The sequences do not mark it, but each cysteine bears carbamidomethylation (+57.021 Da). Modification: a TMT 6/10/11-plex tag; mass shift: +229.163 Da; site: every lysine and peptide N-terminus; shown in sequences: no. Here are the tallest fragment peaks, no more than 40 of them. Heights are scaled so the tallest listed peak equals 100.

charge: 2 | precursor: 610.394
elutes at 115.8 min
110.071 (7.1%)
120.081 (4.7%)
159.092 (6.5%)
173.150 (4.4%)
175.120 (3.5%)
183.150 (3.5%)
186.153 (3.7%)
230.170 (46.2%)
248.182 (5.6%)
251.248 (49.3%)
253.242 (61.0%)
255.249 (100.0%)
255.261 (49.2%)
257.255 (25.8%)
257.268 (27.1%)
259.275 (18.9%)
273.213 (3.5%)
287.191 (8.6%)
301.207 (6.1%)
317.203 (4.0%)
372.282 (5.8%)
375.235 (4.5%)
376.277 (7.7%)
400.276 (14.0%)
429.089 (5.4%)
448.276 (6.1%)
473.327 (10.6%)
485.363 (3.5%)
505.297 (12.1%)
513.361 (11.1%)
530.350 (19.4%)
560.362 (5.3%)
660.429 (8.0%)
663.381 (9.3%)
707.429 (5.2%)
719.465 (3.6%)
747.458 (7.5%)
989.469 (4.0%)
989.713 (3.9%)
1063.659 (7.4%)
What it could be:
  GLIFSPK: 0.50
  GLLFSPK: 0.50
Observed mass: 1218.773 Da
Matched peaks (first sequence): 376.277: y1+, 473.327: y2+, 560.362: y3+, 707.429: y4+, 287.191: b1+, 400.276: b2+, 513.361: b3+, 660.429: b4+, 747.458: b5+, 372.282: a2+, 485.363: a3+, 719.465: a5+, 120.081: imm F, 230.170: whole tag

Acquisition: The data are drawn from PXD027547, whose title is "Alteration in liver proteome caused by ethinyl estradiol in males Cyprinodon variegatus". Source species: Cyprinodon variegatus. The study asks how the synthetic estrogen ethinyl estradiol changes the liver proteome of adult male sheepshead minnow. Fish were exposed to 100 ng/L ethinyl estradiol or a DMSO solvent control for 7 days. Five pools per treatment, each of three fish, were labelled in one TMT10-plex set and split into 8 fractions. Sample details: run type: fraction series; material: liver; sex: male; TMT mix: 5 ethinyl estradiol 100 ng/L pools and 5 solvent control (DMSO) pools; time: 7 days exposure. Enzyme: trypsin. Instrument: LTQ Orbitrap Elite.